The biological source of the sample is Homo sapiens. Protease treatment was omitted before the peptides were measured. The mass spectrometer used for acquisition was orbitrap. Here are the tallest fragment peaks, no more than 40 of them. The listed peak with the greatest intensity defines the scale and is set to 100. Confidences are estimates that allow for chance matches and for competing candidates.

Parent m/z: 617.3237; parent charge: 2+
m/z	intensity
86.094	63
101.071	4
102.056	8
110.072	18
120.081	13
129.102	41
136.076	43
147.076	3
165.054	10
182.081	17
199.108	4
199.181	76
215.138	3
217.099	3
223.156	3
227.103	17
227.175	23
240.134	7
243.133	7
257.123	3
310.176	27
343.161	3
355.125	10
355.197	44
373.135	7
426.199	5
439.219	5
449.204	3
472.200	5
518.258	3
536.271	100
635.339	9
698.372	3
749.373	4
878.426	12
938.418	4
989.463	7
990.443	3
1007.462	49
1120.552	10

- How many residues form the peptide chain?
  10 residues in total.

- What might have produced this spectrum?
  LLEENVPEKY [confident, 99%]

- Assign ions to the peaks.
  536.271 y4, 199.181 a2, 86.094 imm(L/I), 1007.462 y8, 355.197 int PEK, 136.076 imm(Y), 310.176 y2, 227.175 b2, 182.081 y1, 227.103 int PE, 878.426 y7, 355.125 int EEN-H2O, 1120.552 y9, 635.339 y5, 102.056 imm(E), 243.133 int LE, 373.135 int EEN, 989.463 y8-H2O, 439.219 y3, 472.200 int EENV, 199.108 int PE-CO, 698.372 b6, 343.161 int ENV, 518.258 y4-H2O, 990.443 y8-NH3, 215.138 int LE-CO

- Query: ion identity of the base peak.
  At m/z 536.271: y4, corresponding to the last 4 residues (PEKY), charge 1+.

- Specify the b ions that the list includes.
  b2 and b6.